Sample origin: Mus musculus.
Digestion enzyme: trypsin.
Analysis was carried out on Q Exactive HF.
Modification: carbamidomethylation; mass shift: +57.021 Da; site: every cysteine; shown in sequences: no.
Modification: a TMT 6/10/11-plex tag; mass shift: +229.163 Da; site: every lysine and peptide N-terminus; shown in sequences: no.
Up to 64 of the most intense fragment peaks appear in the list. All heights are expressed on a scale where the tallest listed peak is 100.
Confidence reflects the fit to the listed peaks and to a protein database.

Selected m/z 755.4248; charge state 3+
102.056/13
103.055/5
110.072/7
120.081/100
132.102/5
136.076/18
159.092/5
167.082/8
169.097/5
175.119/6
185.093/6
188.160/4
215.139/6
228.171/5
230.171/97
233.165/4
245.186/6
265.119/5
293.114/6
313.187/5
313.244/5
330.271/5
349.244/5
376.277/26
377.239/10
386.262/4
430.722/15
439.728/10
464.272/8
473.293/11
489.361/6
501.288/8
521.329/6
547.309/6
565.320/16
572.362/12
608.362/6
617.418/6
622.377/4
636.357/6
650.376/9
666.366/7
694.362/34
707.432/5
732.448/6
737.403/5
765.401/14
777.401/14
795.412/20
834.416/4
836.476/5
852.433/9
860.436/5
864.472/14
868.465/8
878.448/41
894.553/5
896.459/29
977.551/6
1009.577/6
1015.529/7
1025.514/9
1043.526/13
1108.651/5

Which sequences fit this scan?
FSTETTFLVDKYEIL (0.99)

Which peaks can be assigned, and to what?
{"imm. E": 102.056, "imm. F": 120.081, "y1": 132.102, "imm. Y": 136.076, "cleaved tag": 230.171, "y2": 245.186, "internal-YE-CO": 265.119, "internal-YE": 293.114, "a1": 349.244, "b1": 377.239, "b2": 464.272, "internal-DK": 473.293, "internal-KY": 521.329, "b3-H2O": 547.309, "b3": 565.320, "internal-VDK": 572.362, "internal-DKY": 636.357, "internal-KYE": 650.376, "a4": 666.366, "b4": 694.362, "internal-DKYE": 765.401, "b5-H2O": 777.401, "b5": 795.412, "a6": 868.465, "b6-H2O": 878.448, "y5": 894.553, "b6": 896.459, "y6": 1009.577, "a7": 1015.529, "b7-H2O": 1025.514, "b7": 1043.526, "y7": 1108.651}

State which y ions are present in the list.
y1, y2, y5, y6 and y7.